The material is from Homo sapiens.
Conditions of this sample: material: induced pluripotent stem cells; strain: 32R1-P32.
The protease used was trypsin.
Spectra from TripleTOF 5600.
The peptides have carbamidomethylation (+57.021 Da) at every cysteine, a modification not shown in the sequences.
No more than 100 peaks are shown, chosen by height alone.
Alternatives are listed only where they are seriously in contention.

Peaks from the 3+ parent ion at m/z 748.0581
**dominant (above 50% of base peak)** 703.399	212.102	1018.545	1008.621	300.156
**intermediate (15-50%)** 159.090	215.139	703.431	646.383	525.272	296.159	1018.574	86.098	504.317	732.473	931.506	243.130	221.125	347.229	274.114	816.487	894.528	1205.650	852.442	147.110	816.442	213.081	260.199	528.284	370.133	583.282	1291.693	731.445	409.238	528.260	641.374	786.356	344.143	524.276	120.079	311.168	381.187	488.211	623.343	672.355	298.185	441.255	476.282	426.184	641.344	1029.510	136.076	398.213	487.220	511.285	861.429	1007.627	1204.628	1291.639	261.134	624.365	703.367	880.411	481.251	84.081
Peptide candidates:
* EIAIDVPNVSWSDIGGLESIK: very high
Modifications: none
Monoisotopic mass: 2241.1529 Da
Mass error: -0.2 ppm
Explained intensity: 40%
Backbone bonds with an ion: 12 of 20
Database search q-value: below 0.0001
Protein: ATPase family gene 2 protein homolog A (AFG2A, Q8NB90)
Location: 616-636
Protein's organism: Homo sapiens
Observed mass: 2241.152 Da
Fragment ions: 260.199 y2 +IK, 347.229 y3 +S, 646.383 y6 +GLE, 703.399 y7 +G, 816.487 y8 +I, 931.506 y9 +D, 1018.545 y10 +S, 1204.628 y11 +W, 1291.639 y12 +S, 243.130 b2 +EI, 641.344 b6, 852.442 b8 +PN, 296.159 b3-H2O, 409.238 b4-H2O, 524.276 b5-H2O, 623.343 b6-H2O, 215.139 a2, 300.156 internal-AID, 84.081 imm. K-NH3, 86.098 imm. L/I, 159.090 imm. W